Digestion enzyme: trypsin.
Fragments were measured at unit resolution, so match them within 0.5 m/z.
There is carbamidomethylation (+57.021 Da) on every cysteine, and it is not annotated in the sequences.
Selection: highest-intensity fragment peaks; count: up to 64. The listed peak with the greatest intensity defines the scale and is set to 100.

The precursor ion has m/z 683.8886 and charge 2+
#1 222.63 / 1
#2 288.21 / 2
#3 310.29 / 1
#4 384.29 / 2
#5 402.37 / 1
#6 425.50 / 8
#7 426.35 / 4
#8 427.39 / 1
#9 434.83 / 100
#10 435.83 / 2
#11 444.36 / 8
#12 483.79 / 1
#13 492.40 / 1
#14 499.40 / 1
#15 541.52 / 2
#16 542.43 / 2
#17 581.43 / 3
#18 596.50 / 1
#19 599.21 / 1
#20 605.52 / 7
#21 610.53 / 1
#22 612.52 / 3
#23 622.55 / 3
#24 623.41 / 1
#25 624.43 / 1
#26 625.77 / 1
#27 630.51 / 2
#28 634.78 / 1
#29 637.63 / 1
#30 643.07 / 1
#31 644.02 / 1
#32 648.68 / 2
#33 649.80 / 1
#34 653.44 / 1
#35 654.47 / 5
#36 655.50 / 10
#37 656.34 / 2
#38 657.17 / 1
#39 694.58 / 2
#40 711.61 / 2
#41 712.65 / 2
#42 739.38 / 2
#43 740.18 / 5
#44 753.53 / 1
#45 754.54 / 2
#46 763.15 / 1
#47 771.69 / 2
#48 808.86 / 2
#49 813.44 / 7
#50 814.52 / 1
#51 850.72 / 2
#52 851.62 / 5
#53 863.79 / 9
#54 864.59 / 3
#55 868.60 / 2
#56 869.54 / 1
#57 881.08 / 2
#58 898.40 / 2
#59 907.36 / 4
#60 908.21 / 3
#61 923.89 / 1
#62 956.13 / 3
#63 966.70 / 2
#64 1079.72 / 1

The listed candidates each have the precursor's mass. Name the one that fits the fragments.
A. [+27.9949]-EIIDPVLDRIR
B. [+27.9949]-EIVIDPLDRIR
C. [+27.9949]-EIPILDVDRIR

[+27.9949]-EIIDPVLDRIR (A). The b and y ion matches total 13 for A, 8 for B and 7 for C.

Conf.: 90%
Annotated peaks: 288.21 is y2; 434.83 is y7 2+; 444.36 is y3; 542.43 is y4-NH3; 605.52 is y10 2+; 654.47 is y5-H2O; 655.50 is y5-NH3; 656.34 is y5-NH3 13C; 754.54 is y6-NH3; 851.62 is y7-NH3; 868.60 is y7; 869.54 is y7 13C; 966.70 is y8-NH3